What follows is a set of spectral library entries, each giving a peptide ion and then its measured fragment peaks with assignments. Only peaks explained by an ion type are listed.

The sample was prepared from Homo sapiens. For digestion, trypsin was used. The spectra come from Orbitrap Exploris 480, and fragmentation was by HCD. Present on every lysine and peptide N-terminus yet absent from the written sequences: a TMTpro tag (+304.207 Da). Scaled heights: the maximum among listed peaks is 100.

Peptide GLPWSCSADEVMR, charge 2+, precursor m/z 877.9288
112.087|9 <R-NH3 immonium>,
158.092|15 <y1-NH3>,
159.092|10 <W immonium>,
175.119|79 <y1>,
245.077|9 <DE internal>,
256.144|14 <PW-CO internal>,
284.139|23 <PW internal>,
289.133|17 <y2-NH3>,
305.215|30 <whole tag>,
306.160|9 <y2>,
362.236|82 <b1>,
371.172|10 <PWS internal>,
405.228|25 <y3>,
447.325|46 <a2>,
475.320|61 <b2>,
534.270|100 <y4>,
758.452|11 <b4>,
807.367|9 <y7>,
997.407|17 <y9>,
1263.520|9 <y11-NH3>,
1280.539|60 <y11>
Conf.: 99%